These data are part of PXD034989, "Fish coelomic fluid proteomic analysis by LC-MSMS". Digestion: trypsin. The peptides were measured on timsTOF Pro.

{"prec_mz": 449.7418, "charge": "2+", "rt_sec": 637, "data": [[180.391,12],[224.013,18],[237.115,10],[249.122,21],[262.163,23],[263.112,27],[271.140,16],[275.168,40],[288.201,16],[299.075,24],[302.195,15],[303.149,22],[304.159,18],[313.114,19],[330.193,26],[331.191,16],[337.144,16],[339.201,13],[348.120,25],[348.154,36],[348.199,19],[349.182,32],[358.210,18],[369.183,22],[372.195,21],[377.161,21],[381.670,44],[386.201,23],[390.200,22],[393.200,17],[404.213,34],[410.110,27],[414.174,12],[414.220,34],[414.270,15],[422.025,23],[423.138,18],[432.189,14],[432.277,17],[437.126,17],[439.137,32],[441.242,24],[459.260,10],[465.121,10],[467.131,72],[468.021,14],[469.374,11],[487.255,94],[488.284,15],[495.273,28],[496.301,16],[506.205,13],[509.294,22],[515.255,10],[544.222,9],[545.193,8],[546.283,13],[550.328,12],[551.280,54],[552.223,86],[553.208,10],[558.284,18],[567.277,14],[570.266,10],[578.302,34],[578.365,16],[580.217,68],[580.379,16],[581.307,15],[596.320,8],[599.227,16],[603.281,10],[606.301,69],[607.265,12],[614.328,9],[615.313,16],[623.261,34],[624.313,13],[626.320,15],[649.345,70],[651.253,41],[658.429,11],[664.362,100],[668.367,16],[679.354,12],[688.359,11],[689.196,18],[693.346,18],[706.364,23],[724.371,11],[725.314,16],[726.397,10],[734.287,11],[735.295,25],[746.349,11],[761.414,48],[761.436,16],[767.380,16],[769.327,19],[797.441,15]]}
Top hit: HPLFEAGK
P(correct): 95%
Modified residues: none | Theoretical neutral mass: 897.4709 Da | Intensity explained: 20% | Bond coverage: 5 of 7 | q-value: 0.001 | Protein match: Cytosolic non-specific dipeptidase (cndp1, A0A6P6R0F0) | Residues the ladder does not order: A6-K8
Peak identities: 664.362: y6 | 606.301: b5-H2O | 551.280: y5 | 761.414: y7 | 275.168: y3 | 404.213: y4 | 495.273: b4 | 330.193: b3-H2O | 386.201: y4-H2O | 348.199: b3 | 624.313: b5 | 596.320: a5